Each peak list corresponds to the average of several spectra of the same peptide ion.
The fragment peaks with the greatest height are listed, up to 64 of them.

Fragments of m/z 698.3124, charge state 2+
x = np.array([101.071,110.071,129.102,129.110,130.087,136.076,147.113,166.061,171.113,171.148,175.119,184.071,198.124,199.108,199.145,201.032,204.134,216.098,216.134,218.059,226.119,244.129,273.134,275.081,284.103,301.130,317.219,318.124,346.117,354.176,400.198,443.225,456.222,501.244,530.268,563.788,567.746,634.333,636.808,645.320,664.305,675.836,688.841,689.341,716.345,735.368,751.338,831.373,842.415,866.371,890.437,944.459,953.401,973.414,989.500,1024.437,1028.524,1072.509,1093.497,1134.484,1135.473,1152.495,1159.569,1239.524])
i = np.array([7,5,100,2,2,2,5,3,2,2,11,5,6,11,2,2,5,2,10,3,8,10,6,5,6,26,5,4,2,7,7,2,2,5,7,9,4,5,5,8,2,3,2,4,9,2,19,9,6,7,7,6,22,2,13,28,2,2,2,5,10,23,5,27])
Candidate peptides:
1. (+57.02)-VSQASDSYYYR | 99%
Elemental formula: C61H86N16O22
Calculated monoisotopic mass: 1394.6103 Da
Intensity explained: 58%
Bonds covered: 9 of 10
From protein: Protein ElaB (elaB, P0AEH5)
Stretches of unproven order: none
Explained peaks:
101.071 imm. Q
129.102 a1
129.110 imm. R
136.076 imm. Y
175.119 y1
216.098 SQ internal
216.134 a2
226.119 b2-H2O
244.129 b2
354.176 b3-H2O
443.225 b4
501.244 y3
567.746 y9-H2O++
664.305 y4
751.338 y5
866.371 y6
953.401 y7
1024.437 y8
1134.484 y9-H2O
1135.473 y9-NH3
1152.495 y9
1239.524 y10

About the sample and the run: Source species: Escherichia coli. Method used for fragmentation: HCD.